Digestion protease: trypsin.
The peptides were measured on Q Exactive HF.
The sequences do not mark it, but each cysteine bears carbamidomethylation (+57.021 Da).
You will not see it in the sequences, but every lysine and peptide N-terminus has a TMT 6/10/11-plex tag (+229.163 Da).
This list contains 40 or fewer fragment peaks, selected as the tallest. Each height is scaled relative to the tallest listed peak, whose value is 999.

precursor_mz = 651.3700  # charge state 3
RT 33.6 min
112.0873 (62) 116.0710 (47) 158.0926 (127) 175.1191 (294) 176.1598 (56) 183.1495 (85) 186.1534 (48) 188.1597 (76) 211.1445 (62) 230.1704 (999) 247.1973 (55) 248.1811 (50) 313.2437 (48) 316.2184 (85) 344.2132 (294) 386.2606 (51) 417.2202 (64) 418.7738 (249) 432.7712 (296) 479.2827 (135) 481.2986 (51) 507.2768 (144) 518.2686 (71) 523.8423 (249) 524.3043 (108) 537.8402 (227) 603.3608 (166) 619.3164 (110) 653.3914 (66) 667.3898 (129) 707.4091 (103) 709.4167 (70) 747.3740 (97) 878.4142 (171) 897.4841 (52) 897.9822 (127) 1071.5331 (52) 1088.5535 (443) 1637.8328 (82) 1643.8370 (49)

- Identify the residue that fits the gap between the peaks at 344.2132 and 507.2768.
  That is a gap of 163.0636, so it matches tyrosine (Y) (residue mass 163.0633).

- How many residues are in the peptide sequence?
  13 residues long.

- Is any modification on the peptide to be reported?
  None to report.

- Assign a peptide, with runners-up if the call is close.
  NYKPIMQTTGNAR 0.99

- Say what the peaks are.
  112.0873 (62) [imm. R-17] 116.0710 (47) [?] 158.0926 (127) [y(1)-17] 175.1191 (294) [y(1)] 176.1598 (56) [?] 183.1495 (85) [PI-28 internal] 186.1534 (48) [?] 188.1597 (76) [?] 211.1445 (62) [PI internal] 230.1704 (999) [whole tag] 247.1973 (55) [?] 248.1811 (50) [?] 313.2437 (48) [?] 316.2184 (85) [a(1)] 344.2132 (294) [b(1)] 386.2606 (51) [?] 417.2202 (64) [y(4)] 418.7738 (249) [?] 432.7712 (296) [b(3)^2+] 479.2827 (135) [a(2)] 481.2986 (51) [b(4)^2+] 507.2768 (144) [b(2)] 518.2686 (71) [y(5)] 523.8423 (249) [?] 524.3043 (108) [?] 537.8402 (227) [b(5)^2+] 603.3608 (166) [b(6)^2+] 619.3164 (110) [y(6)] 653.3914 (66) [?] 667.3898 (129) [b(7)^2+] 707.4091 (103) [?] 709.4167 (70) [?] 747.3740 (97) [y(7)] 878.4142 (171) [y(8)] 897.4841 (52) [?] 897.9822 (127) [?] 1071.5331 (52) [y(10)-17] 1088.5535 (443) [y(10)] 1637.8328 (82) [?] 1643.8370 (49) [?]

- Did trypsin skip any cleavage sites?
  None present.